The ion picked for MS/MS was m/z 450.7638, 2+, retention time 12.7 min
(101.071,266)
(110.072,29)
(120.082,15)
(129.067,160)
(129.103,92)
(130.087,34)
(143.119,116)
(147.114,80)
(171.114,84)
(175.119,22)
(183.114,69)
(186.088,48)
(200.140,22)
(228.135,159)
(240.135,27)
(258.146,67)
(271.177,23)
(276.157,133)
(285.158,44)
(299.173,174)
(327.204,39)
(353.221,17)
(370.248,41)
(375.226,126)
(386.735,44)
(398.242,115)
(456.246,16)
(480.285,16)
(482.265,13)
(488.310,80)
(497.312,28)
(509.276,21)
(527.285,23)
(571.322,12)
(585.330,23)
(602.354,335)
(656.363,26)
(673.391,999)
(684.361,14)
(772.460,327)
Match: GAVANLVEK [high, 99%]
Explained intensity: 92% | Cleavages seen: 7 of 8 | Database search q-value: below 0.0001 | Stretches of unproven order: G1-A2
Ions assigned:
ion	m/z
a2+	101.071
b2+	129.067
y1-H2O+	129.103
y1-NH3+	130.087
int AV-CO	143.119
y1+	147.114
int AV	171.114
int AN	186.088
a3+	200.140
b3+	228.135
y2-H2O+	258.146
a4+	271.177
y2+	276.157
int VAN	285.158
b4+	299.173
int NLV	327.204
y3+	375.226
y7++	386.735
int VANL	398.242
int NLVE	456.246
y4+	488.310
b6-NH3+	509.276
y5-NH3+	585.330
y5+	602.354
y6-NH3+	656.363
y6+	673.391
y7+	772.460

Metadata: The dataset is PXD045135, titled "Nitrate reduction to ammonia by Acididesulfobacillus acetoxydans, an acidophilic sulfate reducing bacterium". Species: Acididesulfobacillus acetoxydans. Recorded for this sample: strain: DSM 29876; material: cells; medium: anoxic basal medium with glycerol and yeast extract; time: mid-exponential phase; treatment: sulfate as electron acceptor (20 mM sulfate). The digestion used trypsin. Instrument used: Orbitrap Exploris 480. Fragmentation used: HCD.